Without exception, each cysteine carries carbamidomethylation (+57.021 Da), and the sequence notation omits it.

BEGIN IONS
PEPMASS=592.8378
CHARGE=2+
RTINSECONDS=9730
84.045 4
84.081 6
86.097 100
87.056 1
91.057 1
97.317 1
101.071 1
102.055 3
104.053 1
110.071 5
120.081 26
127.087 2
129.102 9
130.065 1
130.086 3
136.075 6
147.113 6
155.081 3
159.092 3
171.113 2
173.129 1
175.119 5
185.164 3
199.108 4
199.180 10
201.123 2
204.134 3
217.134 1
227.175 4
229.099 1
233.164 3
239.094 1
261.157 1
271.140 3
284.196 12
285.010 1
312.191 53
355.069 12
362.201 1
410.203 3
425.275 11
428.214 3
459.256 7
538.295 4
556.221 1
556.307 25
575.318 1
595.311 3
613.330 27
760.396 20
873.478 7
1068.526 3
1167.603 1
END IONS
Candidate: [Acetyl]-GVLLFGPPGTGK
Assignment confidence: high, 99%
Other contenders: none found
Chemical formula: C56H89N13O15; Monoisotopic mass: 1183.6601 Da; Precursor mass error: +0.8 ppm; Matched intensity: 83%; Bonds covered: 9 of 11; From protein: 26S proteasome regulatory subunit 7 (PSMC2, P35998); Location: 211-222; Taxon: Homo sapiens
Peak assignments: y1+ 147.113; y2+ 204.134; y4+ 362.201; y5+ 459.256; y6+ 556.307; y7+ 613.330; y8+ 760.396; y9+ 873.478; b2+ 199.108; b3+ 312.191; b4+ 425.275; y1-H2O+ 129.102; y1-NH3+ 130.086; y6-H2O+ 538.295; a2+ 171.113; a3+ 284.196; internal GP-CO 127.087; internal GP 155.081; internal LL-CO 199.180; internal LL 227.175; internal LF-CO 233.164; internal LF 261.157; internal PPGTG 410.203; imm. K-NH3 84.081; imm. L/I 86.097; imm. F 120.081

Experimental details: The biological material was derived from Homo sapiens. Sample conditions: material: colon mucosal biopsy (sigmoid colon); clinical group: healthy; treatment: snap frozen; time: 0 min before stabilization; method: label-free nanoLC-MS/MS, Q Exactive Plus, positive HCD. The protease used was trypsin. Fragmentation mode: HCD.